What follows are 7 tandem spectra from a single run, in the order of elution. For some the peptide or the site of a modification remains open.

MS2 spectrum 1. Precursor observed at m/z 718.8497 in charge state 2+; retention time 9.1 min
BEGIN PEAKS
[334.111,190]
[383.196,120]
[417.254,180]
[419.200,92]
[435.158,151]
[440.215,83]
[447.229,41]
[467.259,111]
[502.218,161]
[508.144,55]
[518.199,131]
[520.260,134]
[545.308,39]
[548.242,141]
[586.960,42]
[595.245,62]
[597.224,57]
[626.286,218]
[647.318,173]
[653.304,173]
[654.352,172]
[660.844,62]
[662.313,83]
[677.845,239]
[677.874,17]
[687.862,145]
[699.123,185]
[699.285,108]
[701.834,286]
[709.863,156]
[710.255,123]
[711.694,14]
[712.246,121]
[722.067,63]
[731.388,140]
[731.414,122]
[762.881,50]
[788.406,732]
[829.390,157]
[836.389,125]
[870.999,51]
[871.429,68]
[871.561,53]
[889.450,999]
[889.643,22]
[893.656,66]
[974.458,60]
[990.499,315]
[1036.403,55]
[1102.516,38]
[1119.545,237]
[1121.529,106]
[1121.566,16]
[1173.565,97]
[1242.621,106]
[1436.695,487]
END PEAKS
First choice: LGM[+15.9949]ETTGWQEIR (confidence 99%)
Precursor neutral mass: 1435.685 Da
Residues whose order the peaks leave open: G2-M3, Q9-R12
Peaks accounted for:
BEGIN PEAKS
[334.111,190] internal GM[+15.9949]E
[383.196,120] b4-CH4SO
[417.254,180] unassigned
[419.200,92] unassigned
[435.158,151] internal GM[+15.9949]ET
[440.215,83] unassigned
[447.229,41] unassigned
[467.259,111] unassigned
[502.218,161] unassigned
[508.144,55] unassigned
[518.199,131] unassigned
[520.260,134] unassigned
[545.308,39] y4
[548.242,141] b5
[586.960,42] unassigned
[595.245,62] unassigned
[597.224,57] unassigned
[626.286,218] unassigned
[647.318,173] unassigned
[653.304,173] y11-H2O++
[654.352,172] unassigned
[660.844,62] unassigned
[662.313,83] y11++
[677.845,239] unassigned
[677.874,17] unassigned
[687.862,145] unassigned
[699.123,185] unassigned
[699.285,108] unassigned
[701.834,286] unassigned
[709.863,156] unassigned
[710.255,123] unassigned
[711.694,14] unassigned
[712.246,121] unassigned
[722.067,63] unassigned
[731.388,140] y5
[731.414,122] unassigned
[762.881,50] unassigned
[788.406,732] y6
[829.390,157] unassigned
[836.389,125] unassigned
[870.999,51] unassigned
[871.429,68] unassigned
[871.561,53] unassigned
[889.450,999] y7
[889.643,22] unassigned
[893.656,66] unassigned
[974.458,60] unassigned
[990.499,315] y8
[1036.403,55] unassigned
[1102.516,38] y9-NH3
[1119.545,237] y9
[1121.529,106] unassigned
[1121.566,16] unassigned
[1173.565,97] unassigned
[1242.621,106] unassigned
[1436.695,487] precursor
END PEAKS

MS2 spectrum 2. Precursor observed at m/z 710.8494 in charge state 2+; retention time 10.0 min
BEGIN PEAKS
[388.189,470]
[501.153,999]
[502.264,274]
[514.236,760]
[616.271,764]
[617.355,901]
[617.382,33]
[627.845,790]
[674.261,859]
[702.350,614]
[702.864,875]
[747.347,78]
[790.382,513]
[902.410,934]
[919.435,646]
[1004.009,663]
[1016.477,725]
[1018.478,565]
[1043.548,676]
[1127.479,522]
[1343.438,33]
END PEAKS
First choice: QLYPEWTEAQR (confidence 80%)
Precursor neutral mass: 1419.684 Da
Peaks accounted for:
BEGIN PEAKS
[388.189,470] b3-NH3
[501.153,999] unassigned
[502.264,274] b4
[514.236,760] unassigned
[616.271,764] unassigned
[617.355,901] unassigned
[617.382,33] unassigned
[627.845,790] unassigned
[674.261,859] unassigned
[702.350,614] unassigned
[702.864,875] unassigned
[747.347,78] unassigned
[790.382,513] y6
[902.410,934] y7-NH3
[919.435,646] y7
[1004.009,663] unassigned
[1016.477,725] y8
[1018.478,565] unassigned
[1043.548,676] unassigned
[1127.479,522] unassigned
[1343.438,33] unassigned
END PEAKS

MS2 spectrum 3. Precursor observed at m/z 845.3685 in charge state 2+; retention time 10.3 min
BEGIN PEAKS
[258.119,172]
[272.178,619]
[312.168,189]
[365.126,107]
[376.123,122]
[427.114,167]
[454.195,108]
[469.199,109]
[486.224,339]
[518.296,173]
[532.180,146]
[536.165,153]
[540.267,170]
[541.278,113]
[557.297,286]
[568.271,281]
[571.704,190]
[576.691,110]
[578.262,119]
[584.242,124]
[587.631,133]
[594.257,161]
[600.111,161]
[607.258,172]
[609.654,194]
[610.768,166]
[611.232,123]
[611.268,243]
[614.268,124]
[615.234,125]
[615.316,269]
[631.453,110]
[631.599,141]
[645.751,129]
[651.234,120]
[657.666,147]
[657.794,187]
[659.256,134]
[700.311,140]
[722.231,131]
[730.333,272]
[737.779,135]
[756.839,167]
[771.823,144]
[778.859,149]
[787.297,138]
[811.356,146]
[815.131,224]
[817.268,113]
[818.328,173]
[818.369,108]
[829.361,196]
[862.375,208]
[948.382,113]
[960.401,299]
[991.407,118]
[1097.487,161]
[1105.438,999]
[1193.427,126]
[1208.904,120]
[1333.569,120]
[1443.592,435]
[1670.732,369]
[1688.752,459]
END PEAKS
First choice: DLEQVDEMDEVDPR (confidence 90%)
Precursor neutral mass: 1688.722 Da
Residues whose order the peaks leave open: D1-Q4, E10-R14
Peaks accounted for:
BEGIN PEAKS
[258.119,172] unassigned
[272.178,619] unassigned
[312.168,189] unassigned
[365.126,107] unassigned
[376.123,122] unassigned
[427.114,167] unassigned
[454.195,108] unassigned
[469.199,109] b4-NH3
[486.224,339] b4
[518.296,173] unassigned
[532.180,146] unassigned
[536.165,153] unassigned
[540.267,170] unassigned
[541.278,113] unassigned
[557.297,286] unassigned
[568.271,281] b5-NH3
[571.704,190] unassigned
[576.691,110] unassigned
[578.262,119] unassigned
[584.242,124] unassigned
[587.631,133] unassigned
[594.257,161] y10-NH3++
[600.111,161] unassigned
[607.258,172] unassigned
[609.654,194] unassigned
[610.768,166] unassigned
[611.232,123] unassigned
[611.268,243] unassigned
[614.268,124] unassigned
[615.234,125] unassigned
[615.316,269] y5
[631.453,110] unassigned
[631.599,141] unassigned
[645.751,129] unassigned
[651.234,120] unassigned
[657.666,147] unassigned
[657.794,187] y11-H2O++
[659.256,134] unassigned
[700.311,140] b6
[722.231,131] unassigned
[730.333,272] y6
[737.779,135] unassigned
[756.839,167] unassigned
[771.823,144] unassigned
[778.859,149] y13-H2O++
[787.297,138] unassigned
[811.356,146] b7-H2O
[815.131,224] unassigned
[817.268,113] unassigned
[818.328,173] unassigned
[818.369,108] unassigned
[829.361,196] b7
[862.375,208] unassigned
[948.382,113] unassigned
[960.401,299] b8
[991.407,118] unassigned
[1097.487,161] unassigned
[1105.438,999] y9
[1193.427,126] unassigned
[1208.904,120] unassigned
[1333.569,120] unassigned
[1443.592,435] y12-H2O
[1670.732,369] unassigned
[1688.752,459] unassigned
END PEAKS

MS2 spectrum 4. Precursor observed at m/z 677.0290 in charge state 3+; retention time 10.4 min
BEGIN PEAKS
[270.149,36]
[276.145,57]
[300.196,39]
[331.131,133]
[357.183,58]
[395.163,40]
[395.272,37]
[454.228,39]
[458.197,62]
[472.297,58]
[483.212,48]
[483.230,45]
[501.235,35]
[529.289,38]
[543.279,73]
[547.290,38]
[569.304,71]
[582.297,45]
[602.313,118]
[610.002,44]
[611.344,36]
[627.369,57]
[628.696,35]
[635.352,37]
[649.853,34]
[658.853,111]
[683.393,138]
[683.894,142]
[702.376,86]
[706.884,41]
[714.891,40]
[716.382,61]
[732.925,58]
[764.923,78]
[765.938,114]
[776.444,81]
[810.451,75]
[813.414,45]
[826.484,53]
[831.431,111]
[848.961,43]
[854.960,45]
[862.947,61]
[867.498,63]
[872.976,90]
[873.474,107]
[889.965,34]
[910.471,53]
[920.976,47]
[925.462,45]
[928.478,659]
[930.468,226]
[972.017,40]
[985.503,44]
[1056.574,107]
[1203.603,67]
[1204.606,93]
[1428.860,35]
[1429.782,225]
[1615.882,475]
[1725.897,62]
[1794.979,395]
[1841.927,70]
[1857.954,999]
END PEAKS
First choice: AVDQSVLLM[+15.9949]KPETELSPR (confidence 99%)
Precursor neutral mass: 2028.065 Da
Residues whose order the peaks leave open: A1-Q4, L15-R18
Peaks accounted for:
BEGIN PEAKS
[270.149,36] unassigned
[276.145,57] unassigned
[300.196,39] internal SVL
[331.131,133] unassigned
[357.183,58] unassigned
[395.163,40] unassigned
[395.272,37] unassigned
[454.228,39] unassigned
[458.197,62] unassigned
[472.297,58] y4
[483.212,48] b5-H2O
[483.230,45] unassigned
[501.235,35] b5
[529.289,38] unassigned
[543.279,73] unassigned
[547.290,38] unassigned
[569.304,71] unassigned
[582.297,45] b6-H2O
[602.313,118] y10++
[610.002,44] unassigned
[611.344,36] unassigned
[627.369,57] unassigned
[628.696,35] unassigned
[635.352,37] unassigned
[649.853,34] y11-H2O++
[658.853,111] y11++
[683.393,138] unassigned
[683.894,142] unassigned
[702.376,86] y6
[706.884,41] y12-NH3++
[714.891,40] b13++
[716.382,61] unassigned
[732.925,58] y13-CH4SO++
[764.923,78] y13++
[765.938,114] unassigned
[776.444,81] unassigned
[810.451,75] unassigned
[813.414,45] y7-H2O
[826.484,53] b8
[831.431,111] y7
[848.961,43] unassigned
[854.960,45] unassigned
[862.947,61] unassigned
[867.498,63] unassigned
[872.976,90] unassigned
[873.474,107] unassigned
[889.965,34] unassigned
[910.471,53] y8-H2O
[920.976,47] y16-H2O++
[925.462,45] unassigned
[928.478,659] y8
[930.468,226] unassigned
[972.017,40] unassigned
[985.503,44] unassigned
[1056.574,107] y9
[1203.603,67] y10
[1204.606,93] y10 M+1
[1428.860,35] unassigned
[1429.782,225] y12
[1615.882,475] y14
[1725.897,62] y15-H2O
[1794.979,395] y16-CH4SO
[1841.927,70] y16-NH3
[1857.954,999] unassigned
END PEAKS

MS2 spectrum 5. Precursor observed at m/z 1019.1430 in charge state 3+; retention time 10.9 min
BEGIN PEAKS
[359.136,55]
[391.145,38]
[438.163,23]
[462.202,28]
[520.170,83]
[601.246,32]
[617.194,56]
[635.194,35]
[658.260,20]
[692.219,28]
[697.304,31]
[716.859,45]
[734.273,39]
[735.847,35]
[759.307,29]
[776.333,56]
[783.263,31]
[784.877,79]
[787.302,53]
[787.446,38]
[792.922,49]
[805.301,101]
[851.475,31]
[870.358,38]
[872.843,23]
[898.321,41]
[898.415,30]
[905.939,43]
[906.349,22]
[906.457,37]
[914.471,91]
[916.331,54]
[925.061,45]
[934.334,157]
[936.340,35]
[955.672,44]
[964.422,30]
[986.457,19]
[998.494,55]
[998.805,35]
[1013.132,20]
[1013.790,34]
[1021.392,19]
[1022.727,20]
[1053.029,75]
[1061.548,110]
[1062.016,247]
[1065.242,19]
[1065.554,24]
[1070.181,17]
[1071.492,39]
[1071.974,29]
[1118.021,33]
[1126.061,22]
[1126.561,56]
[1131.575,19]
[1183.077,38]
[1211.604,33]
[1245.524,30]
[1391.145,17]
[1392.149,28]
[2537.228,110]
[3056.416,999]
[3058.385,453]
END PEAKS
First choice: GM[+15.9949]ADEDGLEPTIDKPPEDSQPLEM[+15.9949]VGPR (confidence 90%)
Precursor neutral mass: 3054.407 Da
Residues whose order the peaks leave open: G1-E5, P10-I12, D13-P15, P16-Q20, P21-R28
Peaks accounted for:
BEGIN PEAKS
[359.136,55] unassigned
[391.145,38] unassigned
[438.163,23] unassigned
[462.202,28] unassigned
[520.170,83] b5
[601.246,32] unassigned
[617.194,56] b6-H2O
[635.194,35] b6
[658.260,20] unassigned
[692.219,28] b7
[697.304,31] unassigned
[716.859,45] unassigned
[734.273,39] unassigned
[735.847,35] y13++
[759.307,29] unassigned
[776.333,56] unassigned
[783.263,31] unassigned
[784.877,79] unassigned
[787.302,53] b8-H2O
[787.446,38] unassigned
[792.922,49] unassigned
[805.301,101] b8
[851.475,31] unassigned
[870.358,38] unassigned
[872.843,23] unassigned
[898.321,41] unassigned
[898.415,30] unassigned
[905.939,43] y16++
[906.349,22] a9
[906.457,37] unassigned
[914.471,91] y8
[916.331,54] b9-H2O
[925.061,45] unassigned
[934.334,157] b9
[936.340,35] unassigned
[955.672,44] unassigned
[964.422,30] unassigned
[986.457,19] unassigned
[998.494,55] unassigned
[998.805,35] unassigned
[1013.132,20] precursor-H2O+++
[1013.790,34] unassigned
[1021.392,19] unassigned
[1022.727,20] unassigned
[1053.029,75] y19-NH3++
[1061.548,110] y19++
[1062.016,247] unassigned
[1065.242,19] unassigned
[1065.554,24] unassigned
[1070.181,17] unassigned
[1071.492,39] unassigned
[1071.974,29] unassigned
[1118.021,33] unassigned
[1126.061,22] y20++
[1126.561,56] y20++ M+1
[1131.575,19] unassigned
[1183.077,38] unassigned
[1211.604,33] unassigned
[1245.524,30] b12
[1391.145,17] unassigned
[1392.149,28] unassigned
[2537.228,110] unassigned
[3056.416,999] unassigned
[3058.385,453] unassigned
END PEAKS

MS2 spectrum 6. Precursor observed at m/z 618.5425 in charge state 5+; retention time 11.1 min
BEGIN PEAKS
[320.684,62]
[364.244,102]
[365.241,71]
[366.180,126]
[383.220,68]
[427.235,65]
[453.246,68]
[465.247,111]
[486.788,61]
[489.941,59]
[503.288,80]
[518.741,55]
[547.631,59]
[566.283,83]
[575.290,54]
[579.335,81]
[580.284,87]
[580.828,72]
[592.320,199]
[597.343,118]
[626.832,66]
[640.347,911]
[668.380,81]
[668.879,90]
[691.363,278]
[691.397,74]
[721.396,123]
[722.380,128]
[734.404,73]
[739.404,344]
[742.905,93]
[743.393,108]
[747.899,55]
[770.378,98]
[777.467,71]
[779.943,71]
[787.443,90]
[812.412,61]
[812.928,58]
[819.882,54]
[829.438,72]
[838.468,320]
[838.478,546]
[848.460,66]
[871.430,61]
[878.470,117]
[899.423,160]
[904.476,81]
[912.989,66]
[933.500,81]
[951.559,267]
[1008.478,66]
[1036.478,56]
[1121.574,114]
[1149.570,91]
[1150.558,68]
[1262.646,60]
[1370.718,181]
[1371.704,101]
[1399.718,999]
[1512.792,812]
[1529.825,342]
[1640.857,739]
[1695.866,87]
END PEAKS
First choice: HLLHTVNRPDSELQLAAGNALVVHENLK (confidence 90%)
Precursor neutral mass: 3087.676 Da
Residues whose order the peaks leave open: H1-D10, S11-E12, G18-A20, E25-K28
Peaks accounted for:
BEGIN PEAKS
[320.684,62] unassigned
[364.244,102] unassigned
[365.241,71] unassigned
[366.180,126] internal VHE
[383.220,68] unassigned
[427.235,65] unassigned
[453.246,68] unassigned
[465.247,111] internal VVHE
[486.788,61] unassigned
[489.941,59] unassigned
[503.288,80] y4
[518.741,55] unassigned
[547.631,59] b14+++
[566.283,83] unassigned
[575.290,54] unassigned
[579.335,81] unassigned
[580.284,87] unassigned
[580.828,72] unassigned
[592.320,199] b10++
[597.343,118] y11++
[626.832,66] b11-H2O++
[640.347,911] y5
[668.380,81] y13++
[668.879,90] y13++ M+1
[691.363,278] b12-H2O++
[691.397,74] unassigned
[721.396,123] y6-H2O
[722.380,128] y6-NH3
[734.404,73] unassigned
[739.404,344] y6
[742.905,93] unassigned
[743.393,108] unassigned
[747.899,55] b13-H2O++
[770.378,98] unassigned
[777.467,71] unassigned
[779.943,71] y15-H2O++
[787.443,90] unassigned
[812.412,61] b14-NH3++
[812.928,58] unassigned
[819.882,54] unassigned
[829.438,72] unassigned
[838.468,320] unassigned
[838.478,546] y7
[848.460,66] unassigned
[871.430,61] unassigned
[878.470,117] unassigned
[899.423,160] unassigned
[904.476,81] b16-NH3++
[912.989,66] b16++
[933.500,81] unassigned
[951.559,267] y8
[1008.478,66] unassigned
[1036.478,56] unassigned
[1121.574,114] unassigned
[1149.570,91] unassigned
[1150.558,68] unassigned
[1262.646,60] unassigned
[1370.718,181] unassigned
[1371.704,101] unassigned
[1399.718,999] b12
[1512.792,812] b13
[1529.825,342] unassigned
[1640.857,739] b14
[1695.866,87] unassigned
END PEAKS

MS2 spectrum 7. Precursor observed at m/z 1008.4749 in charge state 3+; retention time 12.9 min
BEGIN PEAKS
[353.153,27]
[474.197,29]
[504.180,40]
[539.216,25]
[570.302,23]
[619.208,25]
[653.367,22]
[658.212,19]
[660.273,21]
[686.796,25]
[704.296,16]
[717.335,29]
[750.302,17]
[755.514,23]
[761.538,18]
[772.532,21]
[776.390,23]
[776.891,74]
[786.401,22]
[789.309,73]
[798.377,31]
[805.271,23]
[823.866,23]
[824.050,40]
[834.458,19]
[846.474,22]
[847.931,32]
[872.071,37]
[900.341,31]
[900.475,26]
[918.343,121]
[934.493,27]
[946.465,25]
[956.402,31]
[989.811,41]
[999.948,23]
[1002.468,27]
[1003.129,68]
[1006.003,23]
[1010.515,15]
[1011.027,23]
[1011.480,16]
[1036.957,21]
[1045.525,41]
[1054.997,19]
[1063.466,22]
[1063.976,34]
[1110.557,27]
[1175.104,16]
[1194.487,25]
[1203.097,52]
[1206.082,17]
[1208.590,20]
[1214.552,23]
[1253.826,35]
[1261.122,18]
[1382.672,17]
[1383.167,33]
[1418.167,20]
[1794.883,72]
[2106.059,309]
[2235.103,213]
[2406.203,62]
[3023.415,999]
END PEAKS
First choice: GMADEDGLEPTIDKPPEDSQPLEMVGPR (confidence 90%)
Precursor neutral mass: 3022.403 Da
Residues whose order the peaks leave open: G1-M2, D4-E5, G7-L8, P10-I12, D13-K14, P15-Q20, P21-R28
Peaks accounted for:
BEGIN PEAKS
[353.153,27] unassigned
[474.197,29] unassigned
[504.180,40] b5
[539.216,25] unassigned
[570.302,23] unassigned
[619.208,25] b6
[653.367,22] unassigned
[658.212,19] b7-H2O
[660.273,21] unassigned
[686.796,25] unassigned
[704.296,16] unassigned
[717.335,29] unassigned
[750.302,17] unassigned
[755.514,23] unassigned
[761.538,18] unassigned
[772.532,21] unassigned
[776.390,23] y14++
[776.891,74] unassigned
[786.401,22] unassigned
[789.309,73] b8
[798.377,31] unassigned
[805.271,23] unassigned
[823.866,23] unassigned
[824.050,40] unassigned
[834.458,19] unassigned
[846.474,22] unassigned
[847.931,32] unassigned
[872.071,37] unassigned
[900.341,31] b9-H2O
[900.475,26] unassigned
[918.343,121] b9
[934.493,27] unassigned
[946.465,25] unassigned
[956.402,31] unassigned
[989.811,41] unassigned
[999.948,23] unassigned
[1002.468,27] precursor-H2O+++
[1003.129,68] unassigned
[1006.003,23] unassigned
[1010.515,15] unassigned
[1011.027,23] unassigned
[1011.480,16] unassigned
[1036.957,21] unassigned
[1045.525,41] unassigned
[1054.997,19] unassigned
[1063.466,22] b20++
[1063.976,34] b20++ M+1
[1110.557,27] unassigned
[1175.104,16] unassigned
[1194.487,25] unassigned
[1203.097,52] y22++
[1206.082,17] unassigned
[1208.590,20] unassigned
[1214.552,23] unassigned
[1253.826,35] unassigned
[1261.122,18] unassigned
[1382.672,17] y25++
[1383.167,33] y25++ M+1
[1418.167,20] y26++
[1794.883,72] y16
[2106.059,309] y19
[2235.103,213] y20
[2406.203,62] unassigned
[3023.415,999] precursor
END PEAKS

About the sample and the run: Digestion protease: trypsin.